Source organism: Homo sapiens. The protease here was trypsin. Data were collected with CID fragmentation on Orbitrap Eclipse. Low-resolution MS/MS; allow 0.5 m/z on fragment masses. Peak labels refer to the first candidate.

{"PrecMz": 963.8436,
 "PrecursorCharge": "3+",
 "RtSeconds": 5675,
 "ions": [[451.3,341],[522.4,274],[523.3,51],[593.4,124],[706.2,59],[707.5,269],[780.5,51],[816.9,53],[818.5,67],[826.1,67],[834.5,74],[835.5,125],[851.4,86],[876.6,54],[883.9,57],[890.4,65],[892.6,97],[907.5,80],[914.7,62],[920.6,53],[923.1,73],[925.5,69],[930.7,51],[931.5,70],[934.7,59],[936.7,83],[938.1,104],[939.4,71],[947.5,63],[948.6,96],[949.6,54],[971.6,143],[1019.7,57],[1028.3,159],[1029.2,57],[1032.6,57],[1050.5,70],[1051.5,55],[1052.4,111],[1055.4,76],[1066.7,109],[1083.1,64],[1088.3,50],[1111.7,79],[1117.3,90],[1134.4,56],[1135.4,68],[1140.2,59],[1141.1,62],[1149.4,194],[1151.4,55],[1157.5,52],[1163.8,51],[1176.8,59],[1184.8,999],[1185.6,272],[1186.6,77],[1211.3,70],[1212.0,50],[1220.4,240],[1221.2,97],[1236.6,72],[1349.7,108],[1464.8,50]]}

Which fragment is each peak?
| m/z | ion |
|---|---|
| 451.3 | y(1) +K(+304.21) |
| 522.4 | y(2) +A |
| 593.4 | y(3) +A |
| 707.5 | y(4) +N |
| 835.5 | y(5) +Q |
| 948.6 | y(6) +L |
| 1111.7 | y(7) +Y |
| 920.6 | y(12)++ |
| 892.6 | b(5) |
| 1050.5 | b(7) +GT |
| 1236.6 | b(8) +W |
| 1349.7 | b(9) +I |
| 1464.8 | b(10) +D |
| 826.1 | b(11)++ +W |
| 971.6 | b(13)++ +QY |
| 1028.3 | b(14)++ +L |
| 1149.4 | b(16)++ +QN |
| 1184.8 | b(17)++ +A |
| 1220.4 | b(18)++ +A |
| 1032.6 | b(7)-H2O |
| 816.9 | b(11)-H2O++ |
| 1083.1 | b(15)-H2O++ |
| 1051.5 | b(7) M+1 |

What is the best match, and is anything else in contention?
(+304.21)-VM(+15.99)NNLGTWIDWQYLQNAAK(+304.21) (firm)

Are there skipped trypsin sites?
No, none.

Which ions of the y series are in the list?
y1, y2, y3, y4, y5, y6, y7 and y12.

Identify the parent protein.
E3 ubiquitin-protein ligase ARIH2 (ARIH2, O95376), residues 397 to 415.

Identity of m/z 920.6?
For m/z 920.6, the assignment is y(12)++: the last 12 residues (WIDWQYLQNAAK), charge 2+.